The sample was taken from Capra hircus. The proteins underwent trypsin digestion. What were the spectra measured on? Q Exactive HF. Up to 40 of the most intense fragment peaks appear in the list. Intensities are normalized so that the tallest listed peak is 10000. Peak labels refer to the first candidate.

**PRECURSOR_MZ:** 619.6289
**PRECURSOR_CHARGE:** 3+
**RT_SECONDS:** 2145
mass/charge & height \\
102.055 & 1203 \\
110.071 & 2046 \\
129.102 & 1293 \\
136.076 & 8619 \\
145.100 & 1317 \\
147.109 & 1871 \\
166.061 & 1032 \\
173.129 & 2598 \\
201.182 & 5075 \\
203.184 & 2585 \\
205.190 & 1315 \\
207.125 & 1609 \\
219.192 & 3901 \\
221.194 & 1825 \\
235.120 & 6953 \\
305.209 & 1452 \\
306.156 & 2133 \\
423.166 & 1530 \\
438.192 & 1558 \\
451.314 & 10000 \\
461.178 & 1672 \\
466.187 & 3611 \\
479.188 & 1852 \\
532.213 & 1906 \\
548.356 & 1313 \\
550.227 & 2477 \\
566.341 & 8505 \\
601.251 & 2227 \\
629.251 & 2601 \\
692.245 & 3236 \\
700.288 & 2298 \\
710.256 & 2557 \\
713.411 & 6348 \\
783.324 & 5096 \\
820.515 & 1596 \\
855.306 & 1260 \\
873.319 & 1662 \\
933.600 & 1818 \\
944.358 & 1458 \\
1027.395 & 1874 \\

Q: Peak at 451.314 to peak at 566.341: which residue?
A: A gap of 115.027 fits aspartate (D), residue mass 115.027.

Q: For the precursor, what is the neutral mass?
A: 1855.865 Da, obtained as 3 × (m/z − 1.00728).

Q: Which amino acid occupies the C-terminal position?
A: The residue is lysine (K).

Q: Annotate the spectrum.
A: y1 +K[iTRAQ8plex] at 451.314 | y2 +D at 566.341 | y3 +F at 713.411 | b4 at 479.188 | b5 +A at 550.227 | b6 +C[Carbamidomethyl] at 710.256 | b7 +Y at 873.319 | b8 +A at 944.358 | b4-18 at 461.178 | b5-18 at 532.213 | b6-18 at 692.245 | b7-18 at 855.306 | b9-18 at 1027.395 | a1 at 102.055 | internal PH-28 at 207.125 | internal PH at 235.120 | internal PHA at 306.156 | internal PHAC[Carbamidomethyl] at 466.187 | internal PHAC[Carbamidomethyl]Y at 629.251 | internal PHAC[Carbamidomethyl]YA at 700.288 | immonium H at 110.071 | immonium Y at 136.076

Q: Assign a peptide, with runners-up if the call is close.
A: EDPHAC[Carbamidomethyl]YATVFDK[iTRAQ8plex] (prob. 99%)

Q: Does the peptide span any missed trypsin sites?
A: No missed sites.

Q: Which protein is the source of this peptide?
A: Albumin (B3VHM9), residues 363 to 375; it is shared, with other genes numbering 1.

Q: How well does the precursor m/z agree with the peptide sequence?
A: Compared with the calculated m/z (619.6312), the error amounts to -3.7 ppm.